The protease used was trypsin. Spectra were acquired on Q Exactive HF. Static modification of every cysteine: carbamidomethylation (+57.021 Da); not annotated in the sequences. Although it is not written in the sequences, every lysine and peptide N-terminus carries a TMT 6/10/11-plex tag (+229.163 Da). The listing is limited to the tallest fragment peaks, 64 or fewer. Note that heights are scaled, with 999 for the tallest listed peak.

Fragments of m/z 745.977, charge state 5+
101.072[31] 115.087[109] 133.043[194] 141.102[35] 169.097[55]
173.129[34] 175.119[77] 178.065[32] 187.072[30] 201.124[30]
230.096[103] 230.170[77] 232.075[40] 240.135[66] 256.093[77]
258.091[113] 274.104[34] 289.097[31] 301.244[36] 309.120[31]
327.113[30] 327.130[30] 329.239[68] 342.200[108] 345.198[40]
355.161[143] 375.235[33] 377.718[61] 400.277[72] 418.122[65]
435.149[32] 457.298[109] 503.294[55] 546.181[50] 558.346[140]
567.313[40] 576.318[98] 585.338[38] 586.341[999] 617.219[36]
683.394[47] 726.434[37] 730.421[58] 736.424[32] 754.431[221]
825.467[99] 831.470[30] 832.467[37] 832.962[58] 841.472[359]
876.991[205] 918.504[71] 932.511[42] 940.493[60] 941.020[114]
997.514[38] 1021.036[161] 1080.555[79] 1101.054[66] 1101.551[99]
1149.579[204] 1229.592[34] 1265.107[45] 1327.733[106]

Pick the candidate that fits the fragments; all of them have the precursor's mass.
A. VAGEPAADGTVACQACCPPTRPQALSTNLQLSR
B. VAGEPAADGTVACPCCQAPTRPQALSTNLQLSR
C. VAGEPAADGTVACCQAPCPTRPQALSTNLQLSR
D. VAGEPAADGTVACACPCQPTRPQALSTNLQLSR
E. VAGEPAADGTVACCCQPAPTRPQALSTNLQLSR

B

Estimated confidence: very high
Identified fragments: 101.072 -> imm Q | 133.043 -> imm C(cam) | 141.102 -> int. PA-CO | 169.097 -> int. PA | 173.129 -> int. TV-CO | 175.119 -> y1 | 187.072 -> int. GE | 201.124 -> int. TV | 230.096 -> int. CP-CO | 230.170 -> whole tag | 232.075 -> int. AC | 240.135 -> int. PAA | 256.093 -> int. DGT-H2O | 258.091 -> int. CP | 274.104 -> int. DGT | 289.097 -> int. CQ | 301.244 -> a1 | 329.239 -> b1 | 355.161 -> int. AGEP | 375.235 -> y3 | 400.277 -> b2 | 418.122 -> int. CPC | 457.298 -> b3 | 503.294 -> y4 | 546.181 -> int. PCCQ | 558.346 -> a4 | 586.341 -> b4 | 617.219 -> int. PCCQA | 683.394 -> b5 | 726.434 -> a6 | 730.421 -> y6 | 736.424 -> b6-H2O | 754.431 -> b6 | 825.467 -> b7 | 831.470 -> y7 | 832.467 -> y15-H2O²⁺ | 832.962 -> y15-NH3²⁺ | 841.472 -> y15²⁺ | 876.991 -> y16²⁺ | 918.504 -> y8 | 932.511 -> y17-NH3²⁺ | 940.493 -> b8 | 941.020 -> y17²⁺ | 997.514 -> b9 | 1021.036 -> y18²⁺ | 1080.555 -> b10-H2O | 1101.054 -> y19²⁺ | 1101.551 -> y19²⁺+i | 1149.579 -> y20²⁺ | 1229.592 -> y21²⁺ | 1265.107 -> y22²⁺ | 1327.733 -> y12